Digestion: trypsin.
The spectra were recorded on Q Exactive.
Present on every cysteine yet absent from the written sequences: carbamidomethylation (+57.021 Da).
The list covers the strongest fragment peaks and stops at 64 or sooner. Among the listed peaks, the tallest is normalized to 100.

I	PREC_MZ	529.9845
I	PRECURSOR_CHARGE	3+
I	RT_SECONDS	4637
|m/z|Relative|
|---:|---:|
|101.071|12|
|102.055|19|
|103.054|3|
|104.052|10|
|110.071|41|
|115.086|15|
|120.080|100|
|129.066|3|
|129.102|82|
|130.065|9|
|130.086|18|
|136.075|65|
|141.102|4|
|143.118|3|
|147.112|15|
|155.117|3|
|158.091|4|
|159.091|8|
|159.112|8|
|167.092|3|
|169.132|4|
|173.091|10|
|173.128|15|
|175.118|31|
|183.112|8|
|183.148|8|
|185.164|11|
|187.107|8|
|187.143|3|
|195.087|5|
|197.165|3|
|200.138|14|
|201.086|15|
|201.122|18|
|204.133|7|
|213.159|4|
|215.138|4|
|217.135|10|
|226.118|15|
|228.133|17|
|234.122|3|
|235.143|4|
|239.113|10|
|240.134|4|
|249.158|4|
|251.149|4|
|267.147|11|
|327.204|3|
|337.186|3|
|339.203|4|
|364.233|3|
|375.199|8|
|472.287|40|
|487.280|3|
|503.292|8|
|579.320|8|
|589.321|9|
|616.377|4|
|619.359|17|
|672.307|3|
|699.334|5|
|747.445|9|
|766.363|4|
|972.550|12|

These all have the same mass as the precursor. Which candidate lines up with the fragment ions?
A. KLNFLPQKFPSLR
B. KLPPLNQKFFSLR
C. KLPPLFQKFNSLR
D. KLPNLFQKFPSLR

Answer: A (KLNFLPQKFPSLR). Per candidate, the matched b and y ions number 7 for A, 1 for B, 1 for C and 4 for D.

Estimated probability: 99%
Identified fragments: 101.071: immonium Q; 120.080: immonium F; 158.091: y1-NH3; 175.118: y1; 228.133: y4-NH3^2+; 339.203: b3-NH3; 375.199: internal-LNF; 472.287: y4; 487.280: y12^3+; 503.292: b4; 616.377: b5; 619.359: y5; 747.445: y6; 972.550: y8